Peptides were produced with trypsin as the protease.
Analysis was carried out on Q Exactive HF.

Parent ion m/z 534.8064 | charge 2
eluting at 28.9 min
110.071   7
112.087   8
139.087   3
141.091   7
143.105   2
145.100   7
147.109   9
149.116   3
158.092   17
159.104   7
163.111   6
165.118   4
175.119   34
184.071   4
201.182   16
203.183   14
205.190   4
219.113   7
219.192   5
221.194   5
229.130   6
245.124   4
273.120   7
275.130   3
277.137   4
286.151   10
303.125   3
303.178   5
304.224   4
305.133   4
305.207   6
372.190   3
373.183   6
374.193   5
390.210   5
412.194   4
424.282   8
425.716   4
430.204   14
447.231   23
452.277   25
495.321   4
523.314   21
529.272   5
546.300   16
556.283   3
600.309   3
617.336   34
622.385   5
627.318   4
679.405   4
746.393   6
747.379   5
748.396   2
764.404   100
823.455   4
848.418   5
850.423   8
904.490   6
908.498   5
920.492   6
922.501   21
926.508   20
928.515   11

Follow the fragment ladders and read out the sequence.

With m/z 534.8064 and charge 2+, the precursor has a neutral mass of 1067.598 Da.

For the y series, read from the C-terminus and start from water plus a proton (19.018):
y1 175.119: +156.101 = R
y(n) 303.178: +128.059 = a gap, perhaps Q, or A + G
y(n) 390.210: +87.032 = S
y(n) 447.231: +57.021 = G
y(n) 546.300: +99.069 = V
y(n) 617.336: +71.036 = A
Difference between MH+ and the last y ion: 451.27 = F with the terminal +304.21

b series, read from the N-terminus, starting from a proton (1.007):
b1 452.277: +451.270 = F with the terminal +304.21
b2 523.314: +71.037 = A
b3 622.385: +99.071 = V
b4 679.405: +57.020 = G
b6 823.455: +144.050 = a gap, perhaps G + S
Gap between the last b ion and the whole peptide (MH+, less water): 227.14 = a gap, perhaps A + R, or L/I + N, or Q + V

Joining the ladders at b 823.455 and y 303.178: 57.02 = G
Joining the ladders at b 823.455 and y 175.119: 71.04 = A

The peptide [+304.2054]-FAVGSGAR is the match, with a theoretical mass of 1067.603 Da.

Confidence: almost certain, 99%
Fragment ions:
- 175.119: y1
- 303.178: y3
- 390.210: y4
- 447.231: y5
- 546.300: y6
- 617.336: y7
- 452.277: b1
- 523.314: b2
- 622.385: b3
- 679.405: b4
- 823.455: b6
- 158.092: y1-NH3
- 229.130: y2-NH3
- 286.151: y3-NH3
- 373.183: y4-NH3
- 430.204: y5-NH3
- 529.272: y6-NH3
- 600.309: y7-NH3
- 424.282: a1
- 495.321: a2
- 273.120: internal GSGA
- 112.087: imm(R-NH3)